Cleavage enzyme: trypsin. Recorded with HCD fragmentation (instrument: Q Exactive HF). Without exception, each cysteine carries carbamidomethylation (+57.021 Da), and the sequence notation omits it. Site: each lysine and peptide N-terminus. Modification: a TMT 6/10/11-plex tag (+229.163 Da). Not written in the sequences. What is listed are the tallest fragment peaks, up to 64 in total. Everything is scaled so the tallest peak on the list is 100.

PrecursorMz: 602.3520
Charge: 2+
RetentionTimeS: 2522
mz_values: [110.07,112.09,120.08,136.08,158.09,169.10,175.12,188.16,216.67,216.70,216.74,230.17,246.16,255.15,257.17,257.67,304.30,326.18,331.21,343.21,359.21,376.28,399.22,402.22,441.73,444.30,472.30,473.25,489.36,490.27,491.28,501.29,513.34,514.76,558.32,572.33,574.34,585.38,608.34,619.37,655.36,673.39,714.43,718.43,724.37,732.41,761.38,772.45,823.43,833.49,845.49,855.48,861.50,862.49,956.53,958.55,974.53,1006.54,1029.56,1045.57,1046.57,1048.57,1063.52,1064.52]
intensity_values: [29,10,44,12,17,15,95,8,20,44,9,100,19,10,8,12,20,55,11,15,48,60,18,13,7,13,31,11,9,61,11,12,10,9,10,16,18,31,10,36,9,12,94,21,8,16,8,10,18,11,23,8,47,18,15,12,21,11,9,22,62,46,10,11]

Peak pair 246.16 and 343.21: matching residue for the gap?
The observed gap, 97.05, agrees with the residue mass of proline (P), 97.05.

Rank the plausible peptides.
EILEFPAR, 99%

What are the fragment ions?
y(1) at 175.12, y(2) at 246.16, y(3) at 343.21, y(6) at 732.41, y(7) at 845.49, b(1) at 359.21, b(2) at 472.30, b(3) at 585.38, b(4) at 714.43, b(5) at 861.50, b(6) at 958.55, y(1)-NH3 at 158.09, y(3)-NH3 at 326.18, y(4)-NH3 at 473.25, a(1) at 331.21, a(2) at 444.30, internal PA at 169.10, imm(R-NH3) at 112.09, imm(F) at 120.08, intact tag at 230.17